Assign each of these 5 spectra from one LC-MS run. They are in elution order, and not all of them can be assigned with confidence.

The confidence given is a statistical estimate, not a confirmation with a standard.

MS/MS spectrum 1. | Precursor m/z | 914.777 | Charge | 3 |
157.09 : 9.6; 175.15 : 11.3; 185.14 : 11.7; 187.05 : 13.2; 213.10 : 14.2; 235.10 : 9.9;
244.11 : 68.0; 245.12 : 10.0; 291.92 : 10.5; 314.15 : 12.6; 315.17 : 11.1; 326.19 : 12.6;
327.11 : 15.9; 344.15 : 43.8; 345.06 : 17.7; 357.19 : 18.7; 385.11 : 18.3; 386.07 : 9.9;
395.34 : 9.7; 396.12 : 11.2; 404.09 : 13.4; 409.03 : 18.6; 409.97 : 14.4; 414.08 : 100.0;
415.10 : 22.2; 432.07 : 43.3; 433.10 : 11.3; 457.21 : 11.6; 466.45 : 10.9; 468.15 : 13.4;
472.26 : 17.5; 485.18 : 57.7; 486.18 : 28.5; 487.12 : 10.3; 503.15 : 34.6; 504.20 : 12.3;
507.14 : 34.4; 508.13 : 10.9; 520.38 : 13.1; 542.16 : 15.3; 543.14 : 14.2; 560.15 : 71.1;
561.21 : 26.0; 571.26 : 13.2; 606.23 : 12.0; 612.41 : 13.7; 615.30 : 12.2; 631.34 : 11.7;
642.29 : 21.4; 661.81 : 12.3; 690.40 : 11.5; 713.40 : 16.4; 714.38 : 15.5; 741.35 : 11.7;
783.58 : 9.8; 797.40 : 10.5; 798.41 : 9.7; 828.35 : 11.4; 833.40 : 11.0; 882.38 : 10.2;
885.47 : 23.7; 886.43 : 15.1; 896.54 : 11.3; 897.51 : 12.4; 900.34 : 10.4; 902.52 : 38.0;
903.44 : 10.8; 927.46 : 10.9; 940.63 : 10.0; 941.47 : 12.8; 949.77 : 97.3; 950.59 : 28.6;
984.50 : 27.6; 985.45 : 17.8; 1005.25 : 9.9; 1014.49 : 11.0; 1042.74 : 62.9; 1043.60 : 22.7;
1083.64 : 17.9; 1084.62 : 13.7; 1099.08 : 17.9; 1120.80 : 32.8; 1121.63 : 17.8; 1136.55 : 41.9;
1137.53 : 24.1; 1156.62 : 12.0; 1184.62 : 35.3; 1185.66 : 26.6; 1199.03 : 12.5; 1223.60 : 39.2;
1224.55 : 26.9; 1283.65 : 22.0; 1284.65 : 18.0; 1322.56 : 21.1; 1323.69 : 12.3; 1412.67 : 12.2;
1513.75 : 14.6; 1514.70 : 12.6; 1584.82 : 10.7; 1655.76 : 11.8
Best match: C[Pyro-carbamidomethyl]SNSAGVGEPSEATEVTVVGDKLDIPK
Certainty: medium, 75%
Alternative assignments: none of these, very low, 25%
Matched peaks: [(244.11, "y2"), (357.19, "y3"), (472.26, "y4"), (713.40, "y6"), (828.35, "y7"), (885.47, "y8"), (984.50, "y9"), (1083.64, "y10"), (1184.62, "y11"), (1283.65, "y12"), (1412.67, "y13"), (1513.75, "y14"), (1584.82, "y15"), (949.77, "y18 2+"), (1014.49, "y19 2+"), (1042.74, "y20 2+"), (1120.80, "y22 2+"), (432.07, "b4"), (503.15, "b5"), (560.15, "b6"), (615.30, "b13 2+"), (414.08, "b4-H2O"), (485.18, "b5-H2O"), (542.16, "b6-H2O"), (606.23, "b13-H2O 2+"), (404.09, "a4"), (415.10, "b4-H2O 13C"), (433.10, "b4 13C"), (504.20, "b5 13C"), (561.21, "b6 13C"), (886.43, "y8 13C"), (985.45, "y9 13C"), (1084.62, "y10 13C"), (1185.66, "y11 13C"), (1284.65, "y12 13C"), (1514.70, "y14 13C")]

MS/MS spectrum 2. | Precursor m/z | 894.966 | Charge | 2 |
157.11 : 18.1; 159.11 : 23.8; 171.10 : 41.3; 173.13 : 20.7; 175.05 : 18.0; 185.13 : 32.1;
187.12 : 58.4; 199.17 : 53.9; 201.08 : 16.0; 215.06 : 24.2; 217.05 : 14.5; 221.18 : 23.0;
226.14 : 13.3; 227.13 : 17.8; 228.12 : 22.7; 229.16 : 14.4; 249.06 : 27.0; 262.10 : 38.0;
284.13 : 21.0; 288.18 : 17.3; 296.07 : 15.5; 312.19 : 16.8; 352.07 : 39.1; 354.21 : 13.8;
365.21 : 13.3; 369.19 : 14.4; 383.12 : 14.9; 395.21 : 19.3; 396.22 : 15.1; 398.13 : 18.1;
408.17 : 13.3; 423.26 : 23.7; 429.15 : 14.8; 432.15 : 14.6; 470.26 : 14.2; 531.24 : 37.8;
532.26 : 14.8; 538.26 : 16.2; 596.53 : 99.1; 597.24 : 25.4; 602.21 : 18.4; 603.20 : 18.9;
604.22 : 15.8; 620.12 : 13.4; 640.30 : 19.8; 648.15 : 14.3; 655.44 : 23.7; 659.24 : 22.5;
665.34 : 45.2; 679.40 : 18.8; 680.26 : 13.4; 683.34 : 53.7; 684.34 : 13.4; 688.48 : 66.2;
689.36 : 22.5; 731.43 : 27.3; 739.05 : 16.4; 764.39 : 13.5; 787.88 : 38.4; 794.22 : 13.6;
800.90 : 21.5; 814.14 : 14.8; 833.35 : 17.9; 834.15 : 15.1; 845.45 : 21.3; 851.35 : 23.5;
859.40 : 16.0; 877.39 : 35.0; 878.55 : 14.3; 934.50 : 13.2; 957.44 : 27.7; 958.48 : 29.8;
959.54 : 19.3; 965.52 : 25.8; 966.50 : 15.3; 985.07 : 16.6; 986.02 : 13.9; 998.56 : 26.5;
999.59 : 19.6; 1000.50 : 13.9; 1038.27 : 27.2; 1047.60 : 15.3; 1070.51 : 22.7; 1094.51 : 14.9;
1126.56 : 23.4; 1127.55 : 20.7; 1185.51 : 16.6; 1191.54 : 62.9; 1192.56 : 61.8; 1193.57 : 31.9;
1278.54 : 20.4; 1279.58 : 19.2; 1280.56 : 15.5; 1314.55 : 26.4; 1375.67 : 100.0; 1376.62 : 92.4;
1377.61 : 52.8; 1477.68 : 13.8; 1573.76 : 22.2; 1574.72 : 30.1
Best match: TLPTPSPEAYQAMLLR at M+1
Certainty: very low, 30%
Alternative assignments: TLPTPSPEAYQ[Deamidated]AMLLR, very low, 20%; none of these, low, 50%
The extra dalton could be deamidation or an isotope peak.
Matched peaks (top candidate): [(175.05, "y1"), (288.18, "y2"), (603.20, "y5"), (731.43, "y6"), (965.52, "y8"), (1094.51, "y9"), (1191.54, "y10"), (596.53, "y10 2+"), (1278.54, "y11"), (1375.67, "y12"), (688.48, "y12 2+"), (739.05, "y13 2+"), (1573.76, "y14"), (787.88, "y14 2+"), (215.06, "b2"), (312.19, "b3"), (597.24, "b6"), (1185.51, "b11"), (157.11, "y1-H2O"), (395.21, "b4-H2O"), (187.12, "a2"), (284.13, "a3"), (966.50, "y8 13C"), (1279.58, "y11 13C"), (1376.62, "y12 13C")]

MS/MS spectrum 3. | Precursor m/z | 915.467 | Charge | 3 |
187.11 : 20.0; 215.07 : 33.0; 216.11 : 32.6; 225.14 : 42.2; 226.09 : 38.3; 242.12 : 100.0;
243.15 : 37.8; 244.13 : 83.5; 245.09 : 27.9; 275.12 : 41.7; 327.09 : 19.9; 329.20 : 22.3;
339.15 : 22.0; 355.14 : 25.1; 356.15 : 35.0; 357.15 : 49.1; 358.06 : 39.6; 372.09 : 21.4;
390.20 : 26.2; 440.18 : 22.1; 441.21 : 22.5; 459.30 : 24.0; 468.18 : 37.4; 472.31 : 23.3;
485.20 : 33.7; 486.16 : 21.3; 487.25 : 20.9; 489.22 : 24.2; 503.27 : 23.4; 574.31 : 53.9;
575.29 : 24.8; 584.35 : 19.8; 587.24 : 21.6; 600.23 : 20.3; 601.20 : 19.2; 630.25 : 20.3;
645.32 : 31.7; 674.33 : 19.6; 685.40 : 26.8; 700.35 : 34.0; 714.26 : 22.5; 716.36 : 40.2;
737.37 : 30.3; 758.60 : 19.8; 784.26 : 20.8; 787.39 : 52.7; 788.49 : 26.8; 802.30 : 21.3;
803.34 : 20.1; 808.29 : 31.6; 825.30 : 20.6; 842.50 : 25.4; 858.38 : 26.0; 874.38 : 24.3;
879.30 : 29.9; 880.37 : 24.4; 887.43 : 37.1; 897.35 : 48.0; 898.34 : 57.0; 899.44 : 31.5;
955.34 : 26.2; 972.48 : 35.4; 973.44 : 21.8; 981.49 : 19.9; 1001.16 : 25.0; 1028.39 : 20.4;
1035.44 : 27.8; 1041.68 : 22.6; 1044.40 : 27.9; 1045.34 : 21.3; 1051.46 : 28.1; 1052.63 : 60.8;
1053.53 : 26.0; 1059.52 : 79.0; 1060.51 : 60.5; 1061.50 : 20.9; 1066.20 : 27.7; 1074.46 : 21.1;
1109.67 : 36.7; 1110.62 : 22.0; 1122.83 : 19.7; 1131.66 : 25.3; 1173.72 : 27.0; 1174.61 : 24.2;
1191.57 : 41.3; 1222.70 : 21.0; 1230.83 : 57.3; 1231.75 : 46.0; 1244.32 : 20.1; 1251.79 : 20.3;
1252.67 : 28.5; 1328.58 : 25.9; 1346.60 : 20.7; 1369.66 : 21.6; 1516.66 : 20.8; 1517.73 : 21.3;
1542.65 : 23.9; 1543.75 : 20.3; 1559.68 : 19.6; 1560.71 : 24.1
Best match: LQNEIEDLMVDVER[Deamidated]SNAAAAALDKK
Certainty: high, 98%
Residues whose order the peaks leave open: L1-Q2, E6-L8, M9-V10, D11-V12, E13-R14
Matched peaks: [(275.12, "y2"), (390.20, "y3"), (503.27, "y4"), (574.31, "y5"), (645.32, "y6"), (716.36, "y7"), (787.39, "y8"), (858.38, "y9"), (972.48, "y10"), (1059.52, "y11"), (1559.68, "y15"), (1074.46, "y20 2+"), (242.12, "b2"), (356.15, "b3"), (485.20, "b4"), (955.34, "b8"), (700.35, "b12 2+"), (1328.58, "y13-NH3"), (339.15, "b3-NH3"), (468.18, "b4-NH3"), (825.30, "b7-NH3"), (575.29, "y5 13C"), (788.49, "y8 13C"), (973.44, "y10 13C"), (1060.51, "y11 13C")]

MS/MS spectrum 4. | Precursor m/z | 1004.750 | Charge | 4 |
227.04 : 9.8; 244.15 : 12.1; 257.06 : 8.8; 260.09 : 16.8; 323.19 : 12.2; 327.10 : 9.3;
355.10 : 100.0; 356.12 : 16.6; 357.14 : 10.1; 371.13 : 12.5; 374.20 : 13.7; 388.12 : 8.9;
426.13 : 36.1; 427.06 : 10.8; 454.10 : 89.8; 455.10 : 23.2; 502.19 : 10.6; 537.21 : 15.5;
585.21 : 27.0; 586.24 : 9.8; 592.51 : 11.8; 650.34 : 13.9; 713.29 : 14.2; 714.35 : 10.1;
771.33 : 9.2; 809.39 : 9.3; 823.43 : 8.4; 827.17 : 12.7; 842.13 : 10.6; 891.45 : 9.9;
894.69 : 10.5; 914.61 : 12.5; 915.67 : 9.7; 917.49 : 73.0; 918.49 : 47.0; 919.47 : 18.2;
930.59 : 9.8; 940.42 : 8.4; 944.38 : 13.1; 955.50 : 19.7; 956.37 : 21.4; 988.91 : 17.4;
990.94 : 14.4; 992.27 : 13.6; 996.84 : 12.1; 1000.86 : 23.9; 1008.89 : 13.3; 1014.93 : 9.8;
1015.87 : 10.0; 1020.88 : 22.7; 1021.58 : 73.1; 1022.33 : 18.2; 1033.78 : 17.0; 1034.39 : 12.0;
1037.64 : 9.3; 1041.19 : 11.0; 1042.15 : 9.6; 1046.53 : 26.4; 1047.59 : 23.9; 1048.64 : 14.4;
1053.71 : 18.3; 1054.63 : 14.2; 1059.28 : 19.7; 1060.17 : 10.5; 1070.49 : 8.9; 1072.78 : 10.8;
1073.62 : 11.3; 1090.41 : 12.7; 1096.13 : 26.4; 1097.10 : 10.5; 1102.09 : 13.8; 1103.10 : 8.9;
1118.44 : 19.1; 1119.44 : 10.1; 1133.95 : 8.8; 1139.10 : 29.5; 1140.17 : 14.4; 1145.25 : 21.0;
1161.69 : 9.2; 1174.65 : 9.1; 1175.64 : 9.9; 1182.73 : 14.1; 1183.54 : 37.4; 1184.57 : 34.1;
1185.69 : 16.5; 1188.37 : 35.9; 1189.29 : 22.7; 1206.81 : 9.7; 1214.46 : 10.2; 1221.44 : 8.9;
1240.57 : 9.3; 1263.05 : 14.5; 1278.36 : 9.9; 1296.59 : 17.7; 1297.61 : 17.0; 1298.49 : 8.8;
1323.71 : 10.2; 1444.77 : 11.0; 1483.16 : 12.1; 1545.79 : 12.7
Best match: EDQVMQQ[Ammonia-loss]NPPKFDKIEDMAMLTFLHEPAVLYNLK
Certainty: very low, 25%
Alternative assignments: EDQVMQQN[Ammonia-loss]PPKFDKIEDMAMLTFLHEPAVLYNLK, very low, 25%; EDQVMQ[Ammonia-loss]QNPPKFDKIEDMAMLTFLHEPAVLYNLK, very low, 10%; none of these, low, 40%
These differ only in where the modification sits.
Matched peaks (top candidate): [(260.09, "y2"), (374.20, "y3"), (537.21, "y4"), (650.34, "y5"), (917.49, "y8"), (1046.53, "y9"), (1183.54, "y10"), (930.59, "y16 2+"), (1053.71, "y18 2+"), (1174.65, "y20 2+"), (956.37, "b8"), (891.45, "b15 2+"), (227.04, "b2-H2O"), (355.10, "b3-H2O"), (454.10, "b4-H2O"), (585.21, "b5-H2O"), (713.29, "b12 2+ or b6-H2O"), (356.12, "b3-H2O 13C"), (586.24, "b5-H2O 13C"), (918.49, "y8 13C"), (1184.57, "y10 13C")]

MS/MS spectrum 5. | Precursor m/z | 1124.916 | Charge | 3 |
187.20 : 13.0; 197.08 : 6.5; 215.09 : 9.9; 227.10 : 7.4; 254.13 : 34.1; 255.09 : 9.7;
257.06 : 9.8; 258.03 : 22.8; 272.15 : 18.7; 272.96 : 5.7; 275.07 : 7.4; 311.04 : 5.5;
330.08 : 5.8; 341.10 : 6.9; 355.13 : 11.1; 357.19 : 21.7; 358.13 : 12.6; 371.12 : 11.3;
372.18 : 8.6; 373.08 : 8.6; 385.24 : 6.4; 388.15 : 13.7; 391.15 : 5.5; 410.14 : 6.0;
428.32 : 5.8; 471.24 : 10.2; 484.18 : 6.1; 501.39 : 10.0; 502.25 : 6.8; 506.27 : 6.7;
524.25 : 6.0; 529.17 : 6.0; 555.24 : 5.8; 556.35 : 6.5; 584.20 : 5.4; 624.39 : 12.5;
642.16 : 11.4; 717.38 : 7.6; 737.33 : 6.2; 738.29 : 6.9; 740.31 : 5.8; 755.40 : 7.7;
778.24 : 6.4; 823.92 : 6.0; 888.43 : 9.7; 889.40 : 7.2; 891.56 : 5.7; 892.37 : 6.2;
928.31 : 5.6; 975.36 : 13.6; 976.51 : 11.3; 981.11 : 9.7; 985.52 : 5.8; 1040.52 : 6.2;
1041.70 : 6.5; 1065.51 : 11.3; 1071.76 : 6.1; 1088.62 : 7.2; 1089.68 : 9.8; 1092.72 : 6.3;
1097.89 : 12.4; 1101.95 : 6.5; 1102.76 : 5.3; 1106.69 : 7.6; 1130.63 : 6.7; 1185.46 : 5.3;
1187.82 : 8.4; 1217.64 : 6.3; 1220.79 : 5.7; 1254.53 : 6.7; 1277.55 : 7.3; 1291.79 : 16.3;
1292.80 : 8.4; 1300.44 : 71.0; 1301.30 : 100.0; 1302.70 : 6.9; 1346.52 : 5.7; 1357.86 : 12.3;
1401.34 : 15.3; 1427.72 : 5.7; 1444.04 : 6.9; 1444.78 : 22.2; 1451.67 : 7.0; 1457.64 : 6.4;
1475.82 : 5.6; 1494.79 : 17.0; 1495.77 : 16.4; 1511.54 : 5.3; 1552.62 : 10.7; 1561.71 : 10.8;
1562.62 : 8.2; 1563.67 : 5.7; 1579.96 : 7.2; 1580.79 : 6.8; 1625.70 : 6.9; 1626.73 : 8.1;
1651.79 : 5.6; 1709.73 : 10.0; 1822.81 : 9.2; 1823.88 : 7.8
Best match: LTGLTSSIPEMILGHLFSQ[Deamidated]EELSGNSELIQK
Certainty: fairly high, 95%
Taxon: Homo sapiens
Residues whose order the peaks leave open: L1-T2, T5-I8, P9-E10, L13-H15, F17-S18, G24-N25, S26-E27, Q30-K31
Matched peaks: [(275.07, "y2"), (388.15, "y3"), (501.39, "y4"), (717.38, "y6"), (888.43, "y8"), (975.36, "y9"), (1088.62, "y10"), (1217.64, "y11"), (1346.52, "y12"), (1475.82, "y13"), (738.29, "y13 2+"), (1709.73, "y15"), (1822.81, "y16"), (1065.51, "y19 2+"), (1187.82, "y21 2+"), (1300.44, "y23 2+"), (1494.79, "y27 2+"), (1579.96, "y29 2+"), (215.09, "b2"), (272.15, "b3"), (385.24, "b4"), (1130.63, "b11"), (257.06, "y2-H2O"), (258.03, "y2-NH3"), (371.12, "y3-NH3"), (484.18, "y4-NH3"), (1457.64, "y13-H2O"), (1291.79, "y23-H2O 2+"), (197.08, "b2-H2O"), (254.13, "b3-H2O"), (555.24, "b6-H2O"), (642.16, "b7-H2O"), (755.40, "b8-H2O"), (187.20, "a2"), (357.19, "a4"), (1823.88, "y16 13C")]

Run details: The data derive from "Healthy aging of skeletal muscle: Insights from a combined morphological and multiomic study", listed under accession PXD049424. The sample was taken from Homo sapiens. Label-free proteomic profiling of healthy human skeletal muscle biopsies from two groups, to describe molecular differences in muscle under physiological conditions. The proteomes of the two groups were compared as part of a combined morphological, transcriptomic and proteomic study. Experimental condition: material: skeletal muscle biopsy; clinical group: healthy (no neuromuscular disorder); extract: whole tissue protein lysate, tryptic digest. Proteins were subjected to digestion with trypsin. Instrument used: Orbitrap Fusion Lumos. Fragmentation used: HCD. Fragment m/z values are accurate only to about 0.5.